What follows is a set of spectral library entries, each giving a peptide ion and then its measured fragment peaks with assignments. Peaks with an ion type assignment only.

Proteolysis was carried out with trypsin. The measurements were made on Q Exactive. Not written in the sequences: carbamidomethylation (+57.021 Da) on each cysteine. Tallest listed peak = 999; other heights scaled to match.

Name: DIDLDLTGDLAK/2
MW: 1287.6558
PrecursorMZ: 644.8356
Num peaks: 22
129.1025 68 y1-H2O
130.0865 46 y1-NH3
147.1129 73 y1
187.1443 225 int. LT-CO
201.1234 999 a2
215.1393 115 int. LT
218.1502 39 y2
229.1185 242 b2
272.1603 26 int. LTG
274.1038 34 int. TGD
286.1394 23 int. GDL
331.2337 53 y3
344.1451 252 b3
387.1877 19 int. DLTG
446.2608 23 y4
457.2308 17 b4
503.2831 68 y5
604.3299 82 y6
717.4146 86 y7
832.4416 131 y8
945.5257 54 y9
1060.5526 113 y10
Confidence: firm, 99%

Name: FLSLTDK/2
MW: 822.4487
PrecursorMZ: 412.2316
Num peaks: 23
74.0608 12 imm T
84.0816 40 imm K-NH3
86.0972 375 imm L/I
120.0812 999 imm F
129.1025 80 y1-H2O
130.0865 40 y1-NH3
147.1130 100 y1
173.1288 74 int. LS-CO
201.1236 85 int. LS
217.0822 10 int. TD
233.1651 355 a2
244.1295 13 y2-H2O
261.1599 50 b2
262.1399 108 y2
302.1712 15 int. SLT
345.1770 17 y3-H2O
363.1877 150 y3
417.1983 17 int. SLTD
476.2719 34 y4
545.2936 24 y5-H2O
563.3044 209 y5
658.3778 12 y6-H2O
676.3887 43 y6
Confidence: firm, 99%